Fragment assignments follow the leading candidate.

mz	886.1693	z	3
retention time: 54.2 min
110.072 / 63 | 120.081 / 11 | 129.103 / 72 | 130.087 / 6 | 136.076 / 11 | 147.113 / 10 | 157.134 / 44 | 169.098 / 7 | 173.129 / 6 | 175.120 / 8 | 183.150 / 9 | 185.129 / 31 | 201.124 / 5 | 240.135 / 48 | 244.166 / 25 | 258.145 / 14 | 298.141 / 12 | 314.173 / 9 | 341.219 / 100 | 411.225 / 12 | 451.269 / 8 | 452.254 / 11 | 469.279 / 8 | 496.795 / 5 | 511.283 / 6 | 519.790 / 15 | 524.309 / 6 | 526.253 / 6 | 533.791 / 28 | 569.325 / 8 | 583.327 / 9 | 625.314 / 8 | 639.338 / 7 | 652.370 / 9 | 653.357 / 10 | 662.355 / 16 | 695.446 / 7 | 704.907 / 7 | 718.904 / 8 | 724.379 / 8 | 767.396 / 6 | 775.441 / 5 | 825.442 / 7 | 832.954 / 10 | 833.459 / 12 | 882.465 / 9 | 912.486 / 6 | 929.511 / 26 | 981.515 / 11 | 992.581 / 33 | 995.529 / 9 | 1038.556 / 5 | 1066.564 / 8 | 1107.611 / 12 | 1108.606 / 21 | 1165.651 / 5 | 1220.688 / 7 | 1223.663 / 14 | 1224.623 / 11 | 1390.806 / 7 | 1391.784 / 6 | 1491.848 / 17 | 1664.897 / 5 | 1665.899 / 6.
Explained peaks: 110.07: Imm-H | 129.10: y1-H2O | 130.09: y1-NH3 | 136.08: Imm-Y | 147.11: y1 | 157.13: a2 | 169.10: internal PA | 173.13: internal VT-CO | 185.13: b2 | 201.12: internal VT | 240.14: internal EK-H2O | 244.17: y2 | 258.15: internal EK | 298.14: internal PAE | 314.17: b3 | 341.22: y3 | 411.23: internal PAEL | 451.27: y4-H2O | 452.25: y4-NH3 | 469.28: y4 | 496.80: y9 2+ | 524.31: internal PAELI | 533.79: b9 2+ | 583.33: b10 2+ | 625.31: internal PIYNH | 652.37: internal PAELIQ | 653.36: b12-H2O 2+ | 662.36: b12 2+ | 695.45: y6 | 718.90: b13 2+ | 724.38: internal PIYNHV | 775.44: b14 2+ | 832.95: b15 2+ | 833.46: b15 2+ M+1 | 912.49: b8-NH3 | 929.51: b8 | 981.52: b18 2+ | 992.58: y9 | 1066.56: b9 | 1107.61: y10 | 1165.65: b10 | 1220.69: y11 | 1390.81: y13 | 1491.85: y14 | 1664.90: b15 | 1665.90: b15 M+1
First choice: AIEKPIYNHVTGLLDPAELIQPPK (fairly confident, 90%)
Modifications: none
Calculated monoisotopic mass: 2655.4636 Da
Precursor mass error: +8.5 ppm
Explained intensity: 83%
Backbone bonds with an ion: 15 of 23
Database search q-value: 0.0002
Measured neutral mass: 2655.486 Da
Order not fixed by the main ion series: A1-I2, K4-N8, P16-E18

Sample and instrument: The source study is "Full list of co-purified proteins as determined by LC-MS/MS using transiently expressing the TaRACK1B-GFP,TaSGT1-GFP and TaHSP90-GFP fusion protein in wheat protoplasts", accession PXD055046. The analysed material came from Triticum aestivum. Sample conditions: material: protoplasts; genotype: transient expression of TaSGT1-GFP; treatment: bait TaSGT1-GFP; time: 16 h after transfection; extract: immunoprecipitation eluate. Digestion: trypsin. For these spectra the fragmentation method was HCD.